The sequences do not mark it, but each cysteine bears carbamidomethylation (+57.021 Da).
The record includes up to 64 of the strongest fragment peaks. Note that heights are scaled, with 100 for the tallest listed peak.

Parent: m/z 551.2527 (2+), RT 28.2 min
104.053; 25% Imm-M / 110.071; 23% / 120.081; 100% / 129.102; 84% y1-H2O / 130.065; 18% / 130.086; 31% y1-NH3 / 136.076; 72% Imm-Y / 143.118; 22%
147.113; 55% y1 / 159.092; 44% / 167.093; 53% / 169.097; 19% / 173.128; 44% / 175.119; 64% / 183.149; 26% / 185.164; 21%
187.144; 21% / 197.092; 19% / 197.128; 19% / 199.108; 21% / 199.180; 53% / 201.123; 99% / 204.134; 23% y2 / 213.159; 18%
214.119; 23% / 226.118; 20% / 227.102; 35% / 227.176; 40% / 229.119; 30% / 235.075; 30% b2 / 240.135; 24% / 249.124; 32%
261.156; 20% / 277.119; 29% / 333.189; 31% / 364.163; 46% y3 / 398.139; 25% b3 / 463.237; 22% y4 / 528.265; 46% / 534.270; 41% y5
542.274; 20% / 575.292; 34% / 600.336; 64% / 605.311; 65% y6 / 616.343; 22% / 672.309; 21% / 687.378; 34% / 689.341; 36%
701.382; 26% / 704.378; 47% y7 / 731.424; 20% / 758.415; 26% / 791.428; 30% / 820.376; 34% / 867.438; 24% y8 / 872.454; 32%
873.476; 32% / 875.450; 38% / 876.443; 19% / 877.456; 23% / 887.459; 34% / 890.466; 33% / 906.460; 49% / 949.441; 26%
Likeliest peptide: M(+15.99)SYVAAVCGK
Estimated confidence: 90%
Molecular formula: C46H76N12O15S2 | Error: -7.8 ppm | Share of listed intensity explained: 26% | Backbone bonds with an ion: 8 of 9 | Precursor neutral mass: 1100.491 Da | Order taken from the database: M1-S2

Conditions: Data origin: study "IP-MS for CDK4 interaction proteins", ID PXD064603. The sample comes from Homo sapiens. The sample: strain: HEK-293T; material: cells; genotype: Flag empty vector; treatment: anti-Flag immunoprecipitation; time: 48 h after transfection; extract: Flag M2-agarose pull-down, SDS-PAGE. Digestion was done with trypsin. How were the spectra acquired? On Orbitrap Fusion Lumos, using HCD.